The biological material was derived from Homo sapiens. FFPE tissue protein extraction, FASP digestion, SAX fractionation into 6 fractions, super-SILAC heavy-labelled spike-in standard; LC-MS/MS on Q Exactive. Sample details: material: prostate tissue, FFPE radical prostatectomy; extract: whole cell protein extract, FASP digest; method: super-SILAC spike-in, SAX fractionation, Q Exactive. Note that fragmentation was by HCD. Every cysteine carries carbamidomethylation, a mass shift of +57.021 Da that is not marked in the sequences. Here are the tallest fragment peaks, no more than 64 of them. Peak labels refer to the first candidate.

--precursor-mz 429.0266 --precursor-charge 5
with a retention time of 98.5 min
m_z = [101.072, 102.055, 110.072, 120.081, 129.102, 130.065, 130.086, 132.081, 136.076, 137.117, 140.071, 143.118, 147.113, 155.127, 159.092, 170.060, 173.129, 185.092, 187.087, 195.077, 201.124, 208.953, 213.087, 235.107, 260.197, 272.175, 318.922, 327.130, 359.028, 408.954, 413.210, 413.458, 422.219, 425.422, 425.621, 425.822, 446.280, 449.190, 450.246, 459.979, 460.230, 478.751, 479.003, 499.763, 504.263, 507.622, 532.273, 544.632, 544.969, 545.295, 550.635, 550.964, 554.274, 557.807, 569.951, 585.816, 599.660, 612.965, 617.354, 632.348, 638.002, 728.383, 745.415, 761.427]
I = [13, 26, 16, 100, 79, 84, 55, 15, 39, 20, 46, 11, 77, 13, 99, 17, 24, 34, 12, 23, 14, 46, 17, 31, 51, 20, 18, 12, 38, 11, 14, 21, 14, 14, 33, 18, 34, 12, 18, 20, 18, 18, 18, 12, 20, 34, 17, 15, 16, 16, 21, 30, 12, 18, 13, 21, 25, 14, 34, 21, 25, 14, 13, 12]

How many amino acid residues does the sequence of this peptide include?
Residues: 16.

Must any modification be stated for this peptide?
Modifications to report: none.

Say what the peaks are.
147.11 (y1), 260.20 (y2), 446.28 (y3), 557.81 (y8^2), 507.62 (y11^3), 550.64 (y12^3), 599.66 (y13^3), 638.00 (y14^3), 129.10 (y1-H2O), 130.09 (y1-NH3), 213.09 (b2-NH3), 327.13 (b3-H2O), 101.07 (a1), 425.42 (parent-H2O^5), 425.62 (parent-NH3^5), 102.06 (Imm-E), 110.07 (Imm-H), 120.08 (Imm-F), 159.09 (Imm-W), 425.82 (parent-NH3^5 13C), 550.96 (y12^3 13C)

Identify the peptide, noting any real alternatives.
QTDFEHRIPKEQWWLK (confidence 99%)

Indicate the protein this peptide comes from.
ATP-dependent 6-phosphofructokinase, muscle type (PFKM, P08237), residues 729 to 744 (other genes whose proteins hold it: 1).

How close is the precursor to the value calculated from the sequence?
Theoretical m/z 429.0244; mass error +5.2 ppm.

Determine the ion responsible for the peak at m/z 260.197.
m/z 260.197 is assigned as y2, that is, the last 2 residues (LK), charge 1+.